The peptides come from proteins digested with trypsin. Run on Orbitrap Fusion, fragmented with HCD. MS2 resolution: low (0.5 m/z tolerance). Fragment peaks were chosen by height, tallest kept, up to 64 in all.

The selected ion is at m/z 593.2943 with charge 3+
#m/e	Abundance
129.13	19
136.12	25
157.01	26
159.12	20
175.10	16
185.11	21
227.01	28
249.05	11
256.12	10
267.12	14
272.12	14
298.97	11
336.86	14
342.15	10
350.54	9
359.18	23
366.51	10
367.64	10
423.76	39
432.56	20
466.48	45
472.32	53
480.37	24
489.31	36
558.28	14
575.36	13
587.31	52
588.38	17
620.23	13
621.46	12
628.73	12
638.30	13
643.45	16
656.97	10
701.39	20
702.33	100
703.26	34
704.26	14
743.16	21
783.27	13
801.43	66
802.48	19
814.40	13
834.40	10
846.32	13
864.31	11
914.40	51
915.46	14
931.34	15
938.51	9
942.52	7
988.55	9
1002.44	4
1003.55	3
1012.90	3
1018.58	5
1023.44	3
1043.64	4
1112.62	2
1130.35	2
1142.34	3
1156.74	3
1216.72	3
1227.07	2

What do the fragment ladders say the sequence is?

In neutral form, the 3+ precursor at m/z 593.2943 has a mass of 1776.861 Da.

y series, C-terminal end first, starting from the mass of water plus a proton (19.018):
y1 175.10: +156.08 = R
y2 272.12: +97.02 = P
y3 359.18: +87.06 = S
y4 472.32: +113.14 = L/I
y5 587.31: +114.99 = D
y6 702.33: +115.02 = D
y7 801.43: +99.10 = V
y8 914.40: +112.97 = L/I
y9 1043.64: +129.24 = E
What is left from the last y ion to MH+: 734.23 = an open gap

In the b series, reading runs from the N-terminus and begins at a proton (1.007):
b2 267.12: +266.11 = a gap that may be C + Y, or E + H (this step gives no order)
b 638.30: +371.18 = an open gap
b 864.31: +226.01 = a gap that may be E + P, or L/I + L/I (this step gives no order)

Joining the ladders at b 638.30 and y 1043.64: 96.94 = P

These steps get as far as (266.11 Da)(371.18 Da)PELVDDLSPR, leaving the gaps open. Mass does not tell L from I, so L stands for either.

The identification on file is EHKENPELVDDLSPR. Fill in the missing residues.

266.11 Da is EH, whose residues add up to 266.102.
371.18 Da is KEN, whose residues add up to 371.180.
Total: 1776.864 Da calculated, 1776.861 Da from the precursor.

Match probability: 99%
Ion assignments:
157.01 y(1)-H2O
175.10 y(1)
249.05 b(2)-H2O
267.12 b(2)
272.12 y(2)
342.15 y(3)-NH3
359.18 y(3)
423.76 b(7)-H2O^2
432.56 b(7)^2
472.32 y(4)
480.37 b(8)-H2O^2
489.31 b(8)^2
587.31 y(5)
588.38 y(5) 13C
620.23 b(5)-H2O
638.30 b(5)
701.39 b(12)-H2O^2
702.33 y(6)
703.26 y(6) 13C
801.43 y(7)
846.32 b(7)-H2O
864.31 b(7)
914.40 y(8)
915.46 y(8) 13C
1043.64 y(9)